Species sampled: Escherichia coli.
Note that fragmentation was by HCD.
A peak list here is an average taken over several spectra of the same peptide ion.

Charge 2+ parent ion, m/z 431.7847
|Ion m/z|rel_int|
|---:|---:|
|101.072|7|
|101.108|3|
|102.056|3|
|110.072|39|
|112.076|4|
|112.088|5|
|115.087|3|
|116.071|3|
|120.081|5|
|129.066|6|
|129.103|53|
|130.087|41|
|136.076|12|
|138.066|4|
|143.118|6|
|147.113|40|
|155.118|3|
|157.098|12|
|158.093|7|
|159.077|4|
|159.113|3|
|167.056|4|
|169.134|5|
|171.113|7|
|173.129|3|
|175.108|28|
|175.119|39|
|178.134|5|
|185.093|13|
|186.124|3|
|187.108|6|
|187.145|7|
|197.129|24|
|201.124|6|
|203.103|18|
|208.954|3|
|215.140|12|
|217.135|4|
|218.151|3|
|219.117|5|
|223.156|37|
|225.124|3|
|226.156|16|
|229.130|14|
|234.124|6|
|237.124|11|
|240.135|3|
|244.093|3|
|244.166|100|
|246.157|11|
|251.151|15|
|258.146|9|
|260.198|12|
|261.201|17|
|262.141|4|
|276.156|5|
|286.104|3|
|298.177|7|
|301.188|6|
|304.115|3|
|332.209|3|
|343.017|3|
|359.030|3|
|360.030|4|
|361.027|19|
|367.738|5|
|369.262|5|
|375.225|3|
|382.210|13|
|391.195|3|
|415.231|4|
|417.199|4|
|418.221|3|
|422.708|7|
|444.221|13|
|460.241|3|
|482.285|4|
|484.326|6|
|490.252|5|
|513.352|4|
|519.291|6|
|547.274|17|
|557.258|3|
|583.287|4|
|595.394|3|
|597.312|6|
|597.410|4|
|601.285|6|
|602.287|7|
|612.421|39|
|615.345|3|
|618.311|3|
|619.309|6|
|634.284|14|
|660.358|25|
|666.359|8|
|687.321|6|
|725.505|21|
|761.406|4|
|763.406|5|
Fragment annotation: 147.113 y1 | 244.166 y2 | 513.352 y4 | 612.421 y5 | 725.505 y6 | 251.151 b2 | 129.103 y1-H2O | 130.087 y1-NH3 | 226.156 y2-H2O | 595.394 y5-NH3 | 332.209 b3-H2O | 223.156 a2 | 369.262 VIR internal | 101.108 Imm-K | 110.072 Imm-H | 112.088 Imm-R-NH3
Top hit: HIVIRPK
Est. probability: 0.99
Mods: none | Formula: C40H71N13O8 | Intensity explained: 41% | Cleavages seen: 5 of 6 | Residues whose order the peaks leave open: I4-R5